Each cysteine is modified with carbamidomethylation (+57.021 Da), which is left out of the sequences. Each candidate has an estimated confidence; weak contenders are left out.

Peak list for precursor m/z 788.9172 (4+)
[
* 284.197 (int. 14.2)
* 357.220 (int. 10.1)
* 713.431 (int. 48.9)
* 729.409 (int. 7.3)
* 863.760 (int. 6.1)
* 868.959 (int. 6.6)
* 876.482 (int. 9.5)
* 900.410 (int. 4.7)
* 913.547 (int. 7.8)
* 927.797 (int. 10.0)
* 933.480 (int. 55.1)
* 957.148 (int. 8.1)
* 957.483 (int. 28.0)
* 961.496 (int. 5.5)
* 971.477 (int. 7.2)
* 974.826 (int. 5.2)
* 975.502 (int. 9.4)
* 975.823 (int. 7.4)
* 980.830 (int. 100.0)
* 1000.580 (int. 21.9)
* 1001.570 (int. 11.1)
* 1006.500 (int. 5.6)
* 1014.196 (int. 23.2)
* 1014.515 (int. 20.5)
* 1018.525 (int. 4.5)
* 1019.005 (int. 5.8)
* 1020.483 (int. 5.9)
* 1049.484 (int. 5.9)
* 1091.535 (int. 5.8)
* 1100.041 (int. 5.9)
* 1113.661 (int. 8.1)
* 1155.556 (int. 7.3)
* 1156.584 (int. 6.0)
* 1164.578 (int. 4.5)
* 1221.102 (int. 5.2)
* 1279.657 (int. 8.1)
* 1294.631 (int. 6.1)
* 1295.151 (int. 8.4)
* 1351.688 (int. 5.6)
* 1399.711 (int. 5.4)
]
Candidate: LVAAPLFELYDNAPGYGPIISSLPQLLSR, carrying a calcium ion in place of two protons (+37.947 Da) at an undetermined site
Estimated confidence: 40%
Not ruled out: other (60%)
Fragment annotation: b3 = 284.197 | y6++ = 357.220 | y6 = 713.431 | y17-NH3++ = 876.482 | y8 = 913.547 | y9 = 1000.580 | y20-NH3++ = 1091.535 | y20++ = 1100.041 | y10 = 1113.661 | y21++ = 1156.584 | y22++ = 1221.102 | y23++ = 1294.631 | y25++ = 1399.711

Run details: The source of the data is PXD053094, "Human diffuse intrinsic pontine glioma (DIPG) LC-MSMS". Derived from Homo sapiens. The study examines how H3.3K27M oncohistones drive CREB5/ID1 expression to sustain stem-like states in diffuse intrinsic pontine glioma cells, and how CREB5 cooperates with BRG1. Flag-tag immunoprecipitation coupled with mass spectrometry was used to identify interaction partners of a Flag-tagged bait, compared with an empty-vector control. Peptides were produced with trypsin as the protease. Mass spectrometer Q Exactive HF, fragmentation HCD.